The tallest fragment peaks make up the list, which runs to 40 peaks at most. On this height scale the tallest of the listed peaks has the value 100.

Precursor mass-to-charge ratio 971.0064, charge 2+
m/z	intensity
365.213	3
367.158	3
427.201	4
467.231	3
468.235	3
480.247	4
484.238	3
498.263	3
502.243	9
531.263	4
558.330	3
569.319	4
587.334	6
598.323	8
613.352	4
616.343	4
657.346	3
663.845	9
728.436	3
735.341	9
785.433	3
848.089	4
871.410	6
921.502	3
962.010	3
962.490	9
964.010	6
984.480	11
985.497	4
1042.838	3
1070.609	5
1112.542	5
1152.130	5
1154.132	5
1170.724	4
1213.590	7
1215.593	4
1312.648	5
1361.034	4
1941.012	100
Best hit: SVVDTLLTQLHSSQDAAR
Est. probability: 0.90
Could also be: none in contention
Modifications: none
Chemical formula: C81H137N25O30
Error: +1.0 ppm
Backbone bonds with an ion: 6 of 17
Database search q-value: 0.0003
Order not shown by the fragments: S1-T5, H11-R18
Annotated peaks:
| m/z | ion |
|---|---|
| 484.238 | b5-H2O |
| 502.243 | b5 |
| 663.845 | y12^2 |
| 871.410 | y8 |
| 962.010 | parent-H2O^2 |
| 962.490 | parent-NH3^2 |
| 984.480 | y9 |
| 1070.609 | b10 |
| 1112.542 | y10 |
| 1213.590 | y11 |
| 1941.012 | parent |

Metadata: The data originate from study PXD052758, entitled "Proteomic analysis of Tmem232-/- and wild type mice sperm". The specimen is from Mus musculus. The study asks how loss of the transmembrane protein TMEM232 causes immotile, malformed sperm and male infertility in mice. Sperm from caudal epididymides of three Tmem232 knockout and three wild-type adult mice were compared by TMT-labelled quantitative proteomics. Sample details: material: sperm from caudal epididymis; time: 8 weeks old; multiplexed genotypes: Tmem232 knockout and wild type. The protein sample was treated with trypsin for digestion. Measurements were performed with timsTOF Pro as the instrument. Fragment peaks have been charge-reduced to 1+ wherever their charge could be determined.